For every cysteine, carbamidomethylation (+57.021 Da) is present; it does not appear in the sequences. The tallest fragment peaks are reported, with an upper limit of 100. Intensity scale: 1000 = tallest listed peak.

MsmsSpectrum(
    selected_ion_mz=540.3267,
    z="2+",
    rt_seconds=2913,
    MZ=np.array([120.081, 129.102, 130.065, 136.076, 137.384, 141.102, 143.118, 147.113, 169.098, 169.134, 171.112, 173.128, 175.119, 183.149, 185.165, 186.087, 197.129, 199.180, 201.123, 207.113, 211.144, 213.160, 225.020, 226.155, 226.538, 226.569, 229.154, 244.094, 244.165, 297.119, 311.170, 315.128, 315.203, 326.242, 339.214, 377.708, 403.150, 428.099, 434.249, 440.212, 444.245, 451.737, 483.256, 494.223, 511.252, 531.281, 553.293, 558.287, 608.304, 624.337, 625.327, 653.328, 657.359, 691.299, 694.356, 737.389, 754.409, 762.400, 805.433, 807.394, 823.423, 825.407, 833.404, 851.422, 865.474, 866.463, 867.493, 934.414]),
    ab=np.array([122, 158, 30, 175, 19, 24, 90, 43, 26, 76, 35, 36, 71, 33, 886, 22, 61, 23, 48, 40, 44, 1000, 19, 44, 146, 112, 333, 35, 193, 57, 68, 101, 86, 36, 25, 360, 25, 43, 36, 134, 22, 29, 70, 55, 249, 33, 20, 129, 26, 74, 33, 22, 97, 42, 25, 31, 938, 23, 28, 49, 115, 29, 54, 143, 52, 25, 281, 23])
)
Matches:
1. VIIPVNEAPK [confident, 99%]
Mods: none
Calculated mass: 1078.6386 Da
Precursor error: +0.2 ppm
Matched intensity: 69%
Backbone bonds with an ion: 8 of 9
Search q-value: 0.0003
From protein: GLUG domain-containing protein (CBS1_07545, A0ABX5QT97)
Residues: 286-295
Order not shown by the fragments: V1-I2
Assigned peaks:
129.102 y(1)-H2O+
141.102 int. AP-CO
147.113 y(1)+
169.098 int. AP
169.134 int. PV-CO
183.149 int. IP-CO
185.165 a(2)+
197.129 int. PV
211.144 int. IP
213.160 b(2)+
226.155 y(2)-H2O+
244.094 int. NE
244.165 y(2)+
297.119 int. NEA-H2O
311.170 int. PVN
315.128 int. NEA
315.203 y(3)+
326.242 b(3)+
377.708 y(7)++
434.249 y(8)++
440.212 int. PVNE
444.245 y(4)+
511.252 int. PVNEA
558.287 y(5)+
608.304 int. PVNEAP
657.359 y(6)+
737.389 y(7)-NH3+
754.409 y(7)+
867.493 y(8)+

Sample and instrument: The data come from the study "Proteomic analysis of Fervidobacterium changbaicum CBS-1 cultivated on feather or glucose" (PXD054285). Sample species: Fervidobacterium changbaicum. Sample conditions: strain: CBS-1; genome: CP026721. Enzyme used for proteolysis: trypsin. Data acquired on Orbitrap Exploris 480.